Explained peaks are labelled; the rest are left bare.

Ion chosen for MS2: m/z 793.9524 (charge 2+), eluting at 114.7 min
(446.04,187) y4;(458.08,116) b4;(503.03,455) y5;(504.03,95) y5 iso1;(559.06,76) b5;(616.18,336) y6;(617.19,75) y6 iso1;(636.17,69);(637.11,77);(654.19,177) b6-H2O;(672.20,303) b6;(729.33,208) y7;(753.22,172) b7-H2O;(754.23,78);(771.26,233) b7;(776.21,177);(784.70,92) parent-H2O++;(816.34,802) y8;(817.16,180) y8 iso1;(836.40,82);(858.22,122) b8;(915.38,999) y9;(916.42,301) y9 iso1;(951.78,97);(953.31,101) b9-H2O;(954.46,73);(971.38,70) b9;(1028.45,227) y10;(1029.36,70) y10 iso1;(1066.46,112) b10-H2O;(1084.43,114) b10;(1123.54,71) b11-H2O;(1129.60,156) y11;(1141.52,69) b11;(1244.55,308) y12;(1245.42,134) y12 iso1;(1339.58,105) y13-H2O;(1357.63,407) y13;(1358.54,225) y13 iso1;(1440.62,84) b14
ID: TQIDTIVSILGDALK (99%)
Modifications: none | Calculated mass: 1585.8927 Da | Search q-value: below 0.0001 | Order not shown by the fragments: T1-Q2, D12-L14

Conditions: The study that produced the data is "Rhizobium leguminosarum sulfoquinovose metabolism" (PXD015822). The sample was sourced from Rhizobium cf. leguminosarum. Whole-cell lysates in SDS buffer, acetone precipitation, urea/thiourea resuspension, TCEP reduction, chloroacetamide alkylation, overnight trypsin digestion, C18 StageTip cleanup; label-free DDA on LTQ Orbitrap Elite. Sample details: material: whole cell lysate; treatment: sulfoquinovose. Protease used: trypsin. MS/MS on LTQ Orbitrap Elite, fragmentation by CID. Low-resolution MS/MS; allow 0.5 m/z on fragment masses.